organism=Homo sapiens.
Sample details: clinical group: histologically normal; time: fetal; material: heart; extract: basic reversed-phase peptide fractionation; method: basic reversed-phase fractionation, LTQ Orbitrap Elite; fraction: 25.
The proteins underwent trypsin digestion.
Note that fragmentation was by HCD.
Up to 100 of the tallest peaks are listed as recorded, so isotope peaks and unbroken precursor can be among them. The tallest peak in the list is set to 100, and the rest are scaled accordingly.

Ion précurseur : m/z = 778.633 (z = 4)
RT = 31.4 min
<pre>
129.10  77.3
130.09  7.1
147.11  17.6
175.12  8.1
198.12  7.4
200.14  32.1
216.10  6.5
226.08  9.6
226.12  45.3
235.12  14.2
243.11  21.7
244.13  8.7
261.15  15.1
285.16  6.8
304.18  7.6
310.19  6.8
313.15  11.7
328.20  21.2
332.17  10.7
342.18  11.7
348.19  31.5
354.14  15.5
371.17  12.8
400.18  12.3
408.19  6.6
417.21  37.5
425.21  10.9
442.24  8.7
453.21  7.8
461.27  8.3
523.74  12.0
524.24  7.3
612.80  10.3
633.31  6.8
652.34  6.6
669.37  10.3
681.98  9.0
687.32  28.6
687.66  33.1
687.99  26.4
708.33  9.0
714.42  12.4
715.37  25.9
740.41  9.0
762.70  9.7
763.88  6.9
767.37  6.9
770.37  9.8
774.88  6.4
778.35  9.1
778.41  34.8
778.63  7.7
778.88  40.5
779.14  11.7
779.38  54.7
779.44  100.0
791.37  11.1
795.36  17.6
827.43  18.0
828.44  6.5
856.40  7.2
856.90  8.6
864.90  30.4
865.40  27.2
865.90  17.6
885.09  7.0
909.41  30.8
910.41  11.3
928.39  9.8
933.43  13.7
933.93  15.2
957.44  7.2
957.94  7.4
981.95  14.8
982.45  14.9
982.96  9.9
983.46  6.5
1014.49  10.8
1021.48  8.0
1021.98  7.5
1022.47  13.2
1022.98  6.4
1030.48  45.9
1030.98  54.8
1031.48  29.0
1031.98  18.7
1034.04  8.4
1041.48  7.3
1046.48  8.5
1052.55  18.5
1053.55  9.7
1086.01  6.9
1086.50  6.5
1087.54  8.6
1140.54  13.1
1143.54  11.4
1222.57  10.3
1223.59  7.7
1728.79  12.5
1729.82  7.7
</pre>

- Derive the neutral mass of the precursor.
  Neutral mass = 4 × (m/z − 1.00728) = 3110.503 Da.

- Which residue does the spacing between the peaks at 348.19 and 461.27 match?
  The spacing comes out at 113.08. That corresponds to leucine or isoleucine (L/I), residue mass 113.08.

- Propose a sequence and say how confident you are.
  1) AKQNQVASPQPPHPGEITNAHNSSC[Carbamidomethyl]ISNK, 99%

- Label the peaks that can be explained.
  129.10 y1-H2O | 130.09 y1-NH3 | 147.11 y1 | 198.12 int(PQ-CO) | 200.14 b2 | 216.10 int(TN) | 226.12 int(PQ) | 235.12 int(PH) | 243.11 int(QN) | 244.13 y2-NH3 | 261.15 y2 | 310.19 b3-H2O | 313.15 int(SPQ) | 328.20 b3 | 332.17 int(PPH) | 342.18 int(NQV) | 348.19 y3 | 371.17 int(QNQ) | 425.21 b4-NH3 | 442.24 b4 | 461.27 y4 | 523.74 y9++ | 652.34 b6-NH3 | 669.37 b6 | 687.32 y19+++ | 687.66 y19+++ isotope | 687.99 y19+++ 2nd isotope | 708.33 y6 | 740.41 b7 | 778.63 p++++ | 791.37 y22+++ | 795.36 y7 | 827.43 b8 | 828.44 b8 isotope | 856.40 y16-NH3++ | 856.90 y16-NH3++ isotope | 864.90 y16++ | 865.40 y16++ isotope | 865.90 y16++ 2nd isotope | 909.41 y8 | 910.41 y8 isotope | 933.43 y17++ | 933.93 y17++ isotope | 981.95 y18++ | 982.45 y18++ isotope | 982.96 y18++ 2nd isotope | 1021.48 y19-H2O++ | 1021.98 y19-H2O++ isotope | 1030.48 y19++ | 1030.98 y19++ isotope | 1031.48 y19++ 2nd isotope | 1031.98 y19++ 3rd isotope | 1046.48 y9 | 1052.55 b10 | 1053.55 b10 isotope | 1086.01 y20-NH3++ | 1086.50 y20-NH3++ isotope | 1728.79 y16

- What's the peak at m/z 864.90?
  The ion at m/z 864.90 is y16++, corresponding to the last 16 residues (PGEITNAHNSSCISNK), charge 2+.